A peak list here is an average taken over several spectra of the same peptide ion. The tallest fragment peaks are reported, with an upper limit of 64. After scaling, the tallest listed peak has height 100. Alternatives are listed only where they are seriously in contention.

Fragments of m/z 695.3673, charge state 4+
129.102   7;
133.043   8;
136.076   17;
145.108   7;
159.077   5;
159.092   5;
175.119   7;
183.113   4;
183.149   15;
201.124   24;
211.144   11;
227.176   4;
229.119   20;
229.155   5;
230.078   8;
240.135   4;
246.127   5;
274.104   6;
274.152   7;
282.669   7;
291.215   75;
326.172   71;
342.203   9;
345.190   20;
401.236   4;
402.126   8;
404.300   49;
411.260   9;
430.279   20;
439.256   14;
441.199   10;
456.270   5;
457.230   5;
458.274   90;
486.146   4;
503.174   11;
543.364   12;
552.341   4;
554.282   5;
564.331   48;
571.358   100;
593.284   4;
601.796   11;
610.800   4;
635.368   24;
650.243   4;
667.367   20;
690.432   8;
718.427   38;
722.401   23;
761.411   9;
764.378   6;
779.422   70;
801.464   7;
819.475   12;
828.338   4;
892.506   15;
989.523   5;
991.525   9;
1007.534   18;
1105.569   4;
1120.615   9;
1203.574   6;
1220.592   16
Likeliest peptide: [iTRAQ4plex]-EALLFTGDNDPLDILDIGSAC[Carbamidomethyl]LK[iTRAQ4plex] - firm, 99%
Modified residues: an iTRAQ 4-plex tag on the N-terminus, carbamidomethylation on C21 and an iTRAQ 4-plex tag on K23; Intensity explained: 88%; Cleavages seen: 18 of 22; Source protein: Probable inorganic pyrophosphatase (MAL3P6.3, O77392); Position in protein: 191-213
Interpreted peaks: 133.043 is imm C(cam), 145.108 is whole tag, 159.077 is int TG, 183.149 is int PL-28, 201.124 is int LD-28, 211.144 is int PL, 227.176 is int LL, 229.119 is int LD, 230.078 is int DN, 274.104 is int TGD, 274.152 is b1, 282.669 is y3(2+), 291.215 is y1, 326.172 is int DPL, 342.203 is int LDI, 345.190 is b2, 402.126 is int GDND, 404.300 is y2, 430.279 is a3, 439.256 is int PLDI, 441.199 is int DPLD, 457.230 is int DILD, 458.274 is b3, 543.364 is a4, 552.341 is int PLDIL, 564.331 is y3, 571.358 is b4, 635.368 is y4, 667.367 is int PLDILD, 690.432 is a5, 718.427 is b5, 722.401 is y5, 761.411 is y6-18, 779.422 is y6, 801.464 is b6-18, 819.475 is b6, 892.506 is y7, 989.523 is y8-18, 991.525 is b8, 1007.534 is y8, 1105.569 is b9, 1120.615 is y9, 1203.574 is b10-17, 1220.592 is b10

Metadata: The origin of the sample is Plasmodium falciparum. Fragmentation was carried out by HCD.